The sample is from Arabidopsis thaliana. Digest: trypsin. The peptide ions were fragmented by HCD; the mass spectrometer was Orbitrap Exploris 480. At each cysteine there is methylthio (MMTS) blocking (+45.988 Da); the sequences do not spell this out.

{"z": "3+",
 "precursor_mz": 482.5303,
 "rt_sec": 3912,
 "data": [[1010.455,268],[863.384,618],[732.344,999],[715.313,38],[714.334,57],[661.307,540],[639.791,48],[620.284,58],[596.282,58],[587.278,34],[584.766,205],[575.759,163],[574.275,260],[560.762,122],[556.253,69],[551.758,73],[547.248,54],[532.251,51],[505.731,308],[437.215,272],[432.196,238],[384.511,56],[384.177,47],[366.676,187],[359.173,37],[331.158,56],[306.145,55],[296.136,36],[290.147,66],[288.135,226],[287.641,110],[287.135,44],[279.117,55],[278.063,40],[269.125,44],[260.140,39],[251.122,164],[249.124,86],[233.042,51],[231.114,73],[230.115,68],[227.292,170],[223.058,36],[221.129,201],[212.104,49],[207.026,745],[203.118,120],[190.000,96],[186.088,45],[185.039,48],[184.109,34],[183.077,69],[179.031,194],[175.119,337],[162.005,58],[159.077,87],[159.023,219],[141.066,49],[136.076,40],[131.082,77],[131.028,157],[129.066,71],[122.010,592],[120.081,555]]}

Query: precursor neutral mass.
Multiplying (m/z − 1.00728) by 3 gives a neutral mass of 1444.569 Da.

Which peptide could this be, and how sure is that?
1. CGAGTFMASHFDR (99%)

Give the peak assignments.
y1 at 175.119, y2 at 290.147, y3 at 437.215, y4 at 574.275, y4 2+ at 287.641, y5 at 661.307, y5 2+ at 331.158, y6 at 732.344, y6 2+ at 366.676, y7 at 863.384, y7 2+ at 432.196, y8 at 1010.455, y8 2+ at 505.731, y9 2+ at 556.253, y10 2+ at 584.766, y11 2+ at 620.284, b2 at 207.026, b3 at 278.063, y6-H2O at 714.334, y6-NH3 at 715.313, y9-H2O 2+ at 547.248, y10-H2O 2+ at 575.759, y12-H2O 2+ at 639.791, a1 at 122.010, a2 at 179.031, int GA at 129.066, int GT-CO at 131.082, int GT-H2O at 141.066, int GT at 159.077, int GAG at 186.088, int AGT-H2O at 212.104, int TF-CO at 221.129, int AGT at 230.115, int TF-H2O at 231.114, int TF at 249.124, int FM-CO at 251.122, int FM at 279.117, int GAGT at 287.135, int GTF-H2O at 288.135, int ASH at 296.136, int GTF at 306.145, immonium F at 120.081

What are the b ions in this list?
b2 and b3.

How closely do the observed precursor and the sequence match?
Referenced to the computed m/z of 482.5301, the error is +0.3 ppm.

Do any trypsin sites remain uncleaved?
Missed cleavages: none.